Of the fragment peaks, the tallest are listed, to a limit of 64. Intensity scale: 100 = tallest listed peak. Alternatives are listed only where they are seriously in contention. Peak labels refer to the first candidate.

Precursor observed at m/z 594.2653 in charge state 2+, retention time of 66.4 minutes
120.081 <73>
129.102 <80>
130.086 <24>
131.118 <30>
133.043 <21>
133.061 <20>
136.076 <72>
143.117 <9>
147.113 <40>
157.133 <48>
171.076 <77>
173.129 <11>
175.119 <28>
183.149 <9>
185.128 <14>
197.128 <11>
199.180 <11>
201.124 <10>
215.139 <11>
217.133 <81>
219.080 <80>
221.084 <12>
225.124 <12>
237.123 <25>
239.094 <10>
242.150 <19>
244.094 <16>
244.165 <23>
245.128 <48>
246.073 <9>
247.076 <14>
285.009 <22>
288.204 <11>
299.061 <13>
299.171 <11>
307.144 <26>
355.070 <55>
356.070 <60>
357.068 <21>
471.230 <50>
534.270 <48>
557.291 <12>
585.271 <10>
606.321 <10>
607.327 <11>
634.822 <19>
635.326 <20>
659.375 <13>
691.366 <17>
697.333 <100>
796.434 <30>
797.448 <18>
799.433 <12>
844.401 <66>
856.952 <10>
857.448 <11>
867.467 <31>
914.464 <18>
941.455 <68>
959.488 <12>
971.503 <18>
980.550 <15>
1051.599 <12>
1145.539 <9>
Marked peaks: y1 at 147.113, y2 at 307.144, y5 at 534.270, y6 at 697.333, y7 at 844.401, y8 at 941.455, y8²⁺ at 471.230, b2 at 247.076, y1-H2O at 129.102, y1-NH3 at 130.086, a2 at 219.080, imm(F) at 120.081, imm(C(cam)) at 133.043, imm(Y) at 136.076
Candidate: DMPFYGGLC(+57.02)K [near certain]
Mods: carbamidomethylation on C9; Formula: C53H78N12O15S2; Mass error: +0.8 ppm; Intensity explained: 42%; Taxon: Dicentrarchus labrax; Residues whose order the peaks leave open: D1-M2, G6-L8
Probably co-isolated: LQGVLGC(+57.02)ALAHEEIIR [z=3] - y1 at 175.119, b2 at 242.150, y2 at 288.204, b3 at 299.171, y5 at 659.375, y6 at 796.434, y7 at 867.467, y8 at 980.550

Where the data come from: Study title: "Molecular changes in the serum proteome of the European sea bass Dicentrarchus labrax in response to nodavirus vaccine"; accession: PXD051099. Species: Dicentrarchus labrax. Sample details: material: blood serum. The digesting enzyme was trypsin. Spectra were acquired on Orbitrap Exploris 480.